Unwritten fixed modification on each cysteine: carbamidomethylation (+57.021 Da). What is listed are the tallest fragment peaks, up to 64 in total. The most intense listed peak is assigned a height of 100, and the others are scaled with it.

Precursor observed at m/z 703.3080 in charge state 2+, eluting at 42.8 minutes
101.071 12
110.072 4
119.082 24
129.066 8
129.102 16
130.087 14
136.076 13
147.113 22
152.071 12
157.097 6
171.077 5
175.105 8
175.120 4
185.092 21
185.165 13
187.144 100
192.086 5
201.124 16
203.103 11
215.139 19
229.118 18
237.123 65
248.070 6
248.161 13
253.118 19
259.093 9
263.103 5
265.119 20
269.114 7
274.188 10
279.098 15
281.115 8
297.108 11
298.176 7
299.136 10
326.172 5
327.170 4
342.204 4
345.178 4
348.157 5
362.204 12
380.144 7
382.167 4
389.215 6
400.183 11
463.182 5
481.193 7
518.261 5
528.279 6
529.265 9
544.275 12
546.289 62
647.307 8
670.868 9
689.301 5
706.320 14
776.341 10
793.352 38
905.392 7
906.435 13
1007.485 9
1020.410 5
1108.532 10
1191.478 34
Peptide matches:
#1 TIGNDEEEEDRV: 0.99
Mods: none | Molecular formula: C55H88N16O27 | Calculated mass: 1404.6005 Da | Precursor mass error: +0.7 ppm | Backbone bonds with an ion: 8 of 11 | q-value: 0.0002 | Source protein: Major facilitator superfamily (MFS) profile domain-containing protein (CELE_F17C11.12, G5EC34) | Residues: 529-540 | Neutral mass: 1404.601 Da
Assignments:
187.144 → a2
215.139 → b2
274.188 → y2
389.215 → y3
400.183 → int. IGND
518.261 → y4
647.307 → y5
776.341 → y6
905.392 → y7
1020.410 → y8
1191.478 → y10

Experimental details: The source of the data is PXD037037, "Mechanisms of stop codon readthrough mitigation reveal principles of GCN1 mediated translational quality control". The study's record names Caenorhabditis elegans and Homo sapiens. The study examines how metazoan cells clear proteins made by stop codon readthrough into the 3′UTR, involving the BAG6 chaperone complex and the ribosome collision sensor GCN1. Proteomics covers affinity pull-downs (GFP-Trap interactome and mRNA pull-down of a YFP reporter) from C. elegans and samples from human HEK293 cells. The digest was prepared with trypsin. Acquisition: HCD on Q Exactive HF.